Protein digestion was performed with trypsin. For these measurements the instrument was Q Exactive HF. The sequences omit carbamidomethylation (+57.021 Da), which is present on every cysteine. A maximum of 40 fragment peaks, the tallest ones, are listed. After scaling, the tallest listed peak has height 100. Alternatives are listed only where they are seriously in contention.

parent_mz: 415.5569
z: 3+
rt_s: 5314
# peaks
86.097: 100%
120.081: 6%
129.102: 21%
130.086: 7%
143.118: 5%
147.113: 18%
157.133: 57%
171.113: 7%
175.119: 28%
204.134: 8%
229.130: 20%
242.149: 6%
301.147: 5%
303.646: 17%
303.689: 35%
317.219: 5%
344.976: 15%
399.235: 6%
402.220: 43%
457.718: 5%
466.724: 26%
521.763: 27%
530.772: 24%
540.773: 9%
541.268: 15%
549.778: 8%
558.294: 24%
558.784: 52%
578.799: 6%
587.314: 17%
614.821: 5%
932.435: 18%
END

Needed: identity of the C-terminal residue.
That is lysine (K).

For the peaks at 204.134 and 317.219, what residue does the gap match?
The difference is 113.085, which corresponds to leucine or isoleucine (L/I), residue mass 113.084.

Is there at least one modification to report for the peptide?
None.

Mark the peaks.
y1 +K (147.11) | y2 +G (204.13) | y3 +L (317.22) | y10++ (558.78) | b5 (587.31) | b10++ (549.78) | y1-H2O (129.10) | y1-NH3 (130.09) | b10-H2O++ (540.77) | immonium L/I (86.10)

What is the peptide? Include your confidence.
1) KESKNDPELGK [90%]

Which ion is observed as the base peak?
Ion immonium L/I is the peak at m/z 86.097: the immonium ion of leucine or isoleucine.

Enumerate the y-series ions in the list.
y1, y2, y3 and y10.

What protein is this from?
Phosphoglycerate kinase (pgk, Q8DVV2), residues 127 to 137.

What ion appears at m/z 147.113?
m/z 147.113 is labelled y1, which refers to the last residue (K), charge 1+.